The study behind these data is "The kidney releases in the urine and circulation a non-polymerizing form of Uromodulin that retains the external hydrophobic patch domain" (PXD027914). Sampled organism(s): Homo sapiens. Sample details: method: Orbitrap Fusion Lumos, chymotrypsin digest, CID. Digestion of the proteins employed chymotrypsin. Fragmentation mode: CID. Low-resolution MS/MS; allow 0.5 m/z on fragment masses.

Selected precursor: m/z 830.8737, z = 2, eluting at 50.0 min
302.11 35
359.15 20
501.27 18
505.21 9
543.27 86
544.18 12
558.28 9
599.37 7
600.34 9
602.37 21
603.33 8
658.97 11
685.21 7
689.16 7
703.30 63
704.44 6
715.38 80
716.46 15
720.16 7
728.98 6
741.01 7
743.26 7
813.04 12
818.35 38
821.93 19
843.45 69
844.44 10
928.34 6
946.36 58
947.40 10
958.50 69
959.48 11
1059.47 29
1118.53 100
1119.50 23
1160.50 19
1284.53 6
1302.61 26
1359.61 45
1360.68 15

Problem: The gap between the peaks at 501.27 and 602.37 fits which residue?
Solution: Peak-to-peak difference 101.10; matches threonine (T), residue mass 101.05.

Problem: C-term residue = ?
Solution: W, tryptophan.

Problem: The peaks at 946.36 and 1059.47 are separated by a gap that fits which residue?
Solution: Measured gap 113.11 versus residue mass 113.08: a match to leucine or isoleucine (L/I).

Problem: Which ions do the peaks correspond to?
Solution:
* 302.11 = y(2)
* 359.15 = y(3)
* 543.27 = y(5)
* 703.30 = y(6)
* 818.35 = y(7)
* 946.36 = y(8)
* 1059.47 = y(9)
* 1160.50 = y(10)
* 501.27 = b(5)
* 602.37 = b(6)
* 715.38 = b(7)
* 843.45 = b(8)
* 958.50 = b(9)
* 1118.53 = b(10)
* 1302.61 = b(12)
* 1359.61 = b(13)
* 728.98 = b(14)^2+
* 685.21 = y(6)-H2O
* 928.34 = y(8)-H2O
* 599.37 = b(11)-H2O^2+
* 1284.53 = b(12)-H2O
* 821.93 = parent-H2O^2+
* 544.18 = y(5) isotope
* 603.33 = b(6) isotope
* 704.44 = y(6) isotope
* 716.46 = b(7) isotope
* 844.44 = b(8) isotope
* 947.40 = y(8) isotope
* 959.48 = b(9) isotope
* 1119.50 = b(10) isotope

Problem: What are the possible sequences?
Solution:
1. SGREATLQDC(cam)PSGPW (confidence 99%)